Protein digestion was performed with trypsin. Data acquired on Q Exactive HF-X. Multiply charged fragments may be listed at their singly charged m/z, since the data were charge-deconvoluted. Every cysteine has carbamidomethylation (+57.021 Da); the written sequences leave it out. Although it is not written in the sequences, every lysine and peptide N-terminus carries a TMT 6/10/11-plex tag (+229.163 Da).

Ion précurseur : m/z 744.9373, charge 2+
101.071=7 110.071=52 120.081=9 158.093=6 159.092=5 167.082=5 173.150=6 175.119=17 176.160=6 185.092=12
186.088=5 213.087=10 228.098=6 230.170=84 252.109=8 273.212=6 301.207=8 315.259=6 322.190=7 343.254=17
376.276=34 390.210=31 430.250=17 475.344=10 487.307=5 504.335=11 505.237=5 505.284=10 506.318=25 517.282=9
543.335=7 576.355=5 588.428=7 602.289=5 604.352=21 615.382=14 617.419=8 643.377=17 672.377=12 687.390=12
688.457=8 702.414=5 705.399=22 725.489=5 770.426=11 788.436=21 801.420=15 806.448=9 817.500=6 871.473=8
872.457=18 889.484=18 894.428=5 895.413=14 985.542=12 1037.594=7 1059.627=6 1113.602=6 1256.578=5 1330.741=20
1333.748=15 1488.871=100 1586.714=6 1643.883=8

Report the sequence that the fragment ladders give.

The precursor ion (m/z 744.9373, charge 2+) has a neutral mass of 1487.860 Da.

y series | from C-terminus | start H2O + H+ (19.018):
y1 376.276: +357.258 = K(+229.16)
y2 504.335: +128.059 = Q
y3 617.419: +113.084 = L/I
y4 688.457: +71.038 = A
y5 817.500: +129.043 = E
y7 1059.627: +242.127 = maybe E + L/I; order not shown
MH+ exceeds the last y ion by 429.24, corresponding to maybe A + E, after taking off the terminal +229.16; order not shown

b ions in order from the N-terminus, measured from a proton (1.007):
b1 301.207: +300.200 = A with the terminal +229.16
b2 430.250: +129.043 = E
b3 543.335: +113.085 = L/I
b4 672.377: +129.042 = E
b5 801.420: +129.043 = E
b6 872.457: +71.037 = A
b7 985.542: +113.085 = L/I
b8 1113.602: +128.060 = Q
Subtracting water and the last b ion from MH+: 357.25 = K(+229.16)

The peptide comes out as AELEEALQK, calculated mass 1487.860 Da. The masses do not tell L from I, so that choice is not read from the ladders.

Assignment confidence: 0.99
Matched peaks: immonium Q (101.071); cleaved tag (230.170); a1 (273.212); b1 (301.207); y1 (376.276); b2 (430.250); y2-NH3 (487.307); y2 (504.335); b3 (543.335); y3 (617.419); b4 (672.377); y4 (688.457); b5 (801.420); y5 (817.500); b6 (872.457); b7 (985.542); y7 (1059.627); b8 (1113.602); precursor (1488.871)